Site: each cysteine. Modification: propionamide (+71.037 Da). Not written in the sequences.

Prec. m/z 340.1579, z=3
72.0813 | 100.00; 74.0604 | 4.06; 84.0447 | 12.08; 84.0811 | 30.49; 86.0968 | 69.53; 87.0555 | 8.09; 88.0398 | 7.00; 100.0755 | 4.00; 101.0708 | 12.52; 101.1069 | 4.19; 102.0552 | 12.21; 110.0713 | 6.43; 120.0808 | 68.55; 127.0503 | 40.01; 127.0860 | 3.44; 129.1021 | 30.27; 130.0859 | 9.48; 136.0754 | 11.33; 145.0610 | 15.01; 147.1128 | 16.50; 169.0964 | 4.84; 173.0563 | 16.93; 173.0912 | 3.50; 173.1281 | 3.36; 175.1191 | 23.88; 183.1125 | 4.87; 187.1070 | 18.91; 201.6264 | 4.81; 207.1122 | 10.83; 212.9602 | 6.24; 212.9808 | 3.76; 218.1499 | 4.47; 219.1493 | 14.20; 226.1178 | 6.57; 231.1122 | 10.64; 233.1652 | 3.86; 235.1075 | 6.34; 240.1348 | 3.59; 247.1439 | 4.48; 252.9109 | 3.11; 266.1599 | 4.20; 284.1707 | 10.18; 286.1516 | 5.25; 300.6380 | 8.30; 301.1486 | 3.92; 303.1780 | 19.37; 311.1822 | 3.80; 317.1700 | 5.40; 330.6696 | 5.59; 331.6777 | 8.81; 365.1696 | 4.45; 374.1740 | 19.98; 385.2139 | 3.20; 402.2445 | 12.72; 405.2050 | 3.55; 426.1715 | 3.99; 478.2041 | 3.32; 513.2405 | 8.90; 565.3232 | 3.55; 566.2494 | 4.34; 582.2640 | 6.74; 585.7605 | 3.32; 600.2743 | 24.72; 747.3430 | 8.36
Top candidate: GDVFSNDHK
Conf.: 99%
Not ruled out: none
PTMs: none
Formula: C43H63N13O16
Calculated monoisotopic mass: 1017.4516 Da
Share of listed intensity explained: 55%
Bonds covered: 6 of 8
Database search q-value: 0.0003
Assigned peaks:
imm V 72.0813
y1++ 74.0604
imm K-NH3 84.0811
imm N 87.0555
imm D 88.0398
imm K 101.1069
imm H 110.0713
imm F 120.0808
y1-H2O+ 129.1021
y1-NH3+ 130.0859
a2+ 145.0610
y1+ 147.1128
b2+ 173.0563
internal FS-CO 207.1122
internal VF-CO 219.1493
internal FS 235.1075
internal VF 247.1439
y2-H2O+ 266.1599
y2+ 284.1707
y5++ 300.6380
y6-H2O++ 365.1696
y6++ 374.1740
y4+ 513.2405
y5-H2O+ 582.2640
y5+ 600.2743
y6+ 747.3430

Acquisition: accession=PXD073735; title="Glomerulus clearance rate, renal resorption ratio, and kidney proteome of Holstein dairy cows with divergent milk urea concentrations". The sample derives from Bos taurus. The sample: strain: German Holstein; material: kidney cortex and medulla; medium: total mixed ration, 15% crude protein. The protein sample was treated with trypsin for digestion. Mass spectrometer: Q Exactive HF.